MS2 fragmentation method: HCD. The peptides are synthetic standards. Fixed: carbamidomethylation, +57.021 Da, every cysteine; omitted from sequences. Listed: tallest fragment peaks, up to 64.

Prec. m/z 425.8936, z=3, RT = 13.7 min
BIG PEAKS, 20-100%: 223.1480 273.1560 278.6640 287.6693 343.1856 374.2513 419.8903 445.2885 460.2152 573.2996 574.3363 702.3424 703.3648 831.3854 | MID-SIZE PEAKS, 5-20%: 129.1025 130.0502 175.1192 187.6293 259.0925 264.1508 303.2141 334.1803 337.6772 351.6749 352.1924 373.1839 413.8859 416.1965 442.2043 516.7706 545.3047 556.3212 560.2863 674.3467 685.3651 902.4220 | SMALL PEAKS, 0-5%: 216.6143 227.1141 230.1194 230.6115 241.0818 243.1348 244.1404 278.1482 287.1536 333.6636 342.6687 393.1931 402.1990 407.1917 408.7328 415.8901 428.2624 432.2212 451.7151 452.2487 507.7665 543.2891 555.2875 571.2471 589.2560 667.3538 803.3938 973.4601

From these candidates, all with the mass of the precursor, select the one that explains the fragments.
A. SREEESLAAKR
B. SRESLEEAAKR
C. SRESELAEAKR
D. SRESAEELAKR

The answer is B. Compare the matched b and y ions: 15 for A, 25 for B, 19 for C and 14 for D.

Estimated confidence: 99%
Assignments:
mz,ion
175.1192,y1
303.2141,y2
374.2513,y3
187.6293,y3²⁺
445.2885,y4
223.1480,y4²⁺
574.3363,y5
287.6693,y5²⁺
352.1924,y6²⁺
408.7328,y7²⁺
452.2487,y8²⁺
516.7706,y9²⁺
244.1404,b2
373.1839,b3
460.2152,b4
230.6115,b4²⁺
573.2996,b5
287.1536,b5²⁺
702.3424,b6
351.6749,b6²⁺
831.3854,b7
416.1965,b7²⁺
902.4220,b8
451.7151,b8²⁺
973.4601,b9
428.2624,y4-NH3
556.3212,y5-H2O
278.6640,y5-H2O²⁺
685.3651,y6-H2O
343.1856,y6-H2O²⁺
507.7665,y9-H2O²⁺
227.1141,b2-NH3
442.2043,b4-H2O
555.2875,b5-H2O
278.1482,b5-H2O²⁺
342.6687,b6-H2O²⁺
407.1917,b7-H2O²⁺
432.2212,a4
545.3047,a5
674.3467,a6
803.3938,a7
419.8903,parent-H2O³⁺
241.0818,int. EE-H2O
243.1348,int. LE
259.0925,int. EE